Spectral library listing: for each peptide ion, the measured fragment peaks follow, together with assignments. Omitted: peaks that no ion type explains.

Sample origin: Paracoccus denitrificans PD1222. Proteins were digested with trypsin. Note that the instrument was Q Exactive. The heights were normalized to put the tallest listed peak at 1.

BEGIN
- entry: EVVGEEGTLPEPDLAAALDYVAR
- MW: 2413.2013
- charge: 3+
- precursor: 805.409
171.1130(0.460)(int VA)  175.1193(0.369)(y1)  185.1290(0.099)(int LA)  199.1076(0.086)(int PE-CO)  201.1238(0.323)(a2)  213.0875(0.524)(int PD)  227.1021(0.382)(int PE)  229.1188(0.322)(b2)  246.1562(0.186)(y2)  326.1711(0.338)(int PDL)
397.2086(0.182)(int PDLA)  439.1826(0.265)(int PEPD)  508.2911(0.403)(y4)  552.2639(0.108)(int PEPDL)  623.3146(0.669)(y5)  736.4019(0.679)(y6)  783.3541(0.231)(b8-H2O)  807.4357(0.846)(y7)  878.4760(1.000)(y8)  896.4390(0.328)(b9-H2O)
914.4413(0.332)(b9)  949.5118(0.553)(y9)  1062.6031(0.097)(y10)  1274.6879(0.347)(y12)
END
Chance of being right: 0.99

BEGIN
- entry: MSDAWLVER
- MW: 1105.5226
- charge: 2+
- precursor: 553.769
86.0973(1.000)(imm. L/I)  104.0535(0.914)(imm. M)  159.0916(0.159)(imm. W)  175.1192(0.464)(y1)  191.0850(0.384)(a2)  219.0796(0.166)(b2)  316.0986(0.070)(b3-H2O)  334.1070(0.166)(b3)  371.2052(0.133)(int AWL)  403.2303(0.147)(y3)
516.3135(0.367)(y4)  702.3932(0.321)(y5)  773.4306(0.230)(y6)  888.4626(0.348)(y7)  975.4988(0.277)(y8)
END
Chance of being right: 0.99

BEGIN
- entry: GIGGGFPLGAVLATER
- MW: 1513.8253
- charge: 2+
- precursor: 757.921
120.0812(0.201)(imm. F)  143.1182(0.146)(a2)  171.1132(0.043)(b2)  175.1194(0.069)(y1)  183.1494(0.066)(int PL-CO)  211.1442(0.050)(int PL)  319.1395(0.037)(int GGGF)  339.2039(0.029)(int PLGA)  387.2033(0.112)(y3-H2O)  405.2078(0.033)(y3)
461.2510(0.260)(a6)  471.2356(0.110)(b6-H2O)  476.2481(0.064)(y4)  489.2464(0.057)(b6)  513.8024(0.121)(y10++)  587.3376(0.031)(y11++)  589.3323(0.079)(y5)  688.4027(0.076)(y6)  816.4573(0.262)(y8)  929.5412(0.086)(y9)
1026.5956(1.000)(y10)  1173.6647(0.047)(y11)  1344.7310(0.065)(y14)
END
Chance of being right: 0.99

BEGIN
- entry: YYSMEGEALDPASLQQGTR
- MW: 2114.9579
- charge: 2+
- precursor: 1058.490
175.1192(0.036)(y1)  186.0880(0.037)(int QG)  258.1071(0.024)(int GEA)  261.0909(0.024)(int ME)  299.1400(0.142)(a2)  327.1349(0.079)(b2)  333.1884(0.093)(y3)  396.1554(0.082)(b3-H2O)  414.1660(0.126)(b3)  461.2480(0.064)(y4)
589.3096(0.070)(y5)  702.3939(0.028)(y6)  789.4200(0.088)(y7)  940.4798(0.027)(y9-NH3)  957.5116(1.000)(y9)  1072.5399(0.328)(y10)  1185.6237(0.178)(y11)  1256.6570(0.210)(y12)  1442.7250(0.170)(y14)  1571.7795(0.080)(y15)
END
Chance of being right: 0.99